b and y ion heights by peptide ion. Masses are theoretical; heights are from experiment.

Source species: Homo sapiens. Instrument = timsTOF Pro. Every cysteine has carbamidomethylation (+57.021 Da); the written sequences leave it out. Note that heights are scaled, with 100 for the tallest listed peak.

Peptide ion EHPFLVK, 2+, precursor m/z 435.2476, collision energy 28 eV
Masse 740.445, Int. 53 (y6)
Masse 723.382, Int. 100 (b6)
Masse 624.314, Int. 67 (b5)
Masse 603.386, Int. 58 (y5)
Masse 511.230, Int. 88 (b4)
Masse 506.334, Int. 91 (y4)
Masse 364.162, Int. 39 (b3)
Masse 359.265, Int. 79 (y3)
Masse 267.109, Int. 87 (b2)
Masse 246.181, Int. 38 (y2)

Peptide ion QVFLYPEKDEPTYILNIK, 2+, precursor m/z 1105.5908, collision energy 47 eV
Masse 1249.610, Int. 59 (b10)
Masse 1205.641, Int. 6 (y10)
Masse 961.572, Int. 40 (y8)
Masse 651.350, Int. 55 (b5)
Masse 488.287, Int. 19 (b4)
Masse 375.203, Int. 84 (b3)
Masse 228.134, Int. 100 (b2)

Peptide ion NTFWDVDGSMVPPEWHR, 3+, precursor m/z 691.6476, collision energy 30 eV
Masse 1310.595, Int. 30 (y11)
Masse 1195.568, Int. 32 (y10)
Masse 1138.546, Int. 44 (y9)
Masse 1051.514, Int. 63 (y8)
Masse 935.389, Int. 46 (b8)
Masse 929.422, Int. 51 (y15^2)
Masse 920.474, Int. 39 (y7)
Masse 878.368, Int. 34 (b7)
Masse 855.888, Int. 66 (y14^2)
Masse 821.405, Int. 77 (y6)
Masse 763.341, Int. 57 (b6)
Masse 762.849, Int. 51 (y13^2)
Masse 724.353, Int. 72 (y5)
Masse 664.273, Int. 33 (b5)
Masse 549.246, Int. 50 (b4)
Masse 498.257, Int. 49 (y3)
Masse 411.206, Int. 100 (y6^2)
Masse 363.166, Int. 48 (b3)

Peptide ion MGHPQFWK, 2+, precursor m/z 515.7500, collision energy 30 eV
Masse 899.452, Int. 32 (y7)
Masse 842.431, Int. 23 (y6)
Masse 705.372, Int. 100 (y5)
Masse 698.308, Int. 48 (b6)
Masse 608.319, Int. 30 (y4)
Masse 551.240, Int. 26 (b5)
Masse 480.261, Int. 50 (y3)
Masse 423.181, Int. 25 (b4)
Masse 333.192, Int. 33 (y2)
Masse 326.128, Int. 58 (b3)

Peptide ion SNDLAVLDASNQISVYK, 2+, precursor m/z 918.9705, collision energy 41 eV
Masse 1407.748, Int. 28 (y13)
Masse 1336.711, Int. 37 (y12)
Masse 1237.642, Int. 22 (y11)
Masse 1124.558, Int. 39 (y10)
Masse 1009.531, Int. 21 (y9)
Masse 986.479, Int. 51 (b10)
Masse 938.494, Int. 40 (y8)
Masse 899.447, Int. 33 (b9)
Masse 851.462, Int. 34 (y7)
Masse 713.383, Int. 20 (b7)
Masse 609.361, Int. 32 (y5)
Masse 600.299, Int. 33 (b6)
Masse 501.230, Int. 100 (b5)
Masse 496.277, Int. 45 (y4)
Masse 430.193, Int. 31 (b4)
Masse 409.245, Int. 38 (y3)
Masse 317.109, Int. 40 (b3)
Masse 310.176, Int. 10 (y2)

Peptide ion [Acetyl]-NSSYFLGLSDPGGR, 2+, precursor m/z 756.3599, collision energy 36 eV
Masse 1181.595, Int. 57 (y11)
Masse 1126.505, Int. 51 (b10)
Masse 1011.478, Int. 27 (b9)
Masse 811.362, Int. 46 (b7)
Masse 701.358, Int. 100 (y7)
Masse 641.257, Int. 57 (b5)
Masse 386.215, Int. 52 (y4)
Masse 157.061, Int. 96 (b1)

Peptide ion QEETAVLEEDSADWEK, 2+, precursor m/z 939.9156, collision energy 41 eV
Masse 1320.595, Int. 34 (y11)
Masse 1221.527, Int. 24 (y10)
Masse 1108.443, Int. 53 (y9)
Masse 979.400, Int. 100 (y8)
Masse 900.431, Int. 28 (b8)
Masse 850.358, Int. 74 (y7)
Masse 771.388, Int. 43 (b7)
Masse 658.304, Int. 55 (b6)
Masse 648.299, Int. 82 (y5)
Masse 559.236, Int. 99 (b5)
Masse 387.151, Int. 71 (b3)

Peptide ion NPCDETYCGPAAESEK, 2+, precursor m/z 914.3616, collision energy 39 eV
Masse 1681.610, Int. 55 (b15)
Masse 1341.563, Int. 51 (y12)
Masse 1212.520, Int. 5 (y11)
Masse 1111.472, Int. 59 (y10)
Masse 948.409, Int. 56 (y9)
Masse 880.314, Int. 14 (b7)
Masse 788.378, Int. 54 (y8)
Masse 731.357, Int. 30 (y7)
Masse 717.251, Int. 25 (b6)
Masse 634.304, Int. 58 (y6)
Masse 563.267, Int. 64 (y5)
Masse 492.230, Int. 53 (y4)
Masse 372.134, Int. 100 (b3)